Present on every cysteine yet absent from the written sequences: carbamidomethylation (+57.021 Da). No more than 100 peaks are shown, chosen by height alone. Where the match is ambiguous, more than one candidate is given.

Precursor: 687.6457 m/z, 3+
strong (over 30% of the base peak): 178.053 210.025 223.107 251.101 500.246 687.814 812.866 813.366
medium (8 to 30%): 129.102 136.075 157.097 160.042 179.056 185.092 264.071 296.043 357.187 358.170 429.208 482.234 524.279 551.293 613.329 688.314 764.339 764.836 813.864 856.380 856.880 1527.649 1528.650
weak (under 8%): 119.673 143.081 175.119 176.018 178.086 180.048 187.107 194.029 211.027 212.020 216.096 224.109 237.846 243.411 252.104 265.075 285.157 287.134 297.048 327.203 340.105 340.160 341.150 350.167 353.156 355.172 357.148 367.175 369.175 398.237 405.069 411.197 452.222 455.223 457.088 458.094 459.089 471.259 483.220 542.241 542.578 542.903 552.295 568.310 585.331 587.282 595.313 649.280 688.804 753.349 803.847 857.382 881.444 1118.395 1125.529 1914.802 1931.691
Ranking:
* SYVSPPSSMEDKSDVGYGR: 99%
Modifications: none
Error: -0.2 ppm
Matched intensity: 52%
Bond coverage: 10 of 18
Protein: Armadillo repeat-containing protein 3 (ARMC3, Q5W041)
Protein positions: 608-626
Ions assigned: internal-VG-28 (129.102); immonium Y (136.075); internal-VG (157.097); y1 (175.119); internal-SP (185.092); internal-VS (187.107); a2 (223.107); a2 isotope (224.109); b2 (251.101); b2 isotope (252.104); b3 (350.167); internal-SPPS (369.175); y4 (452.222); y5 (551.293); y5 isotope (552.295); y7 (753.349); y14(2+) (764.339); y14(2+) isotope (764.836); y15-18(2+) (803.847); y15(2+) (812.866); y15(2+) isotope (813.366); y15(2+) 2nd isotope (813.864); y16(2+) (856.380); y16(2+) isotope (856.880); y16(2+) 2nd isotope (857.382); y8 (881.444); y10 (1125.529); y14 (1527.649); y14 isotope (1528.650)

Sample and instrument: The sample material stems from Homo sapiens. Recorded for this sample: material: ejaculated spermatozoa. Peptides were produced with trypsin as the protease. Fragmented using HCD.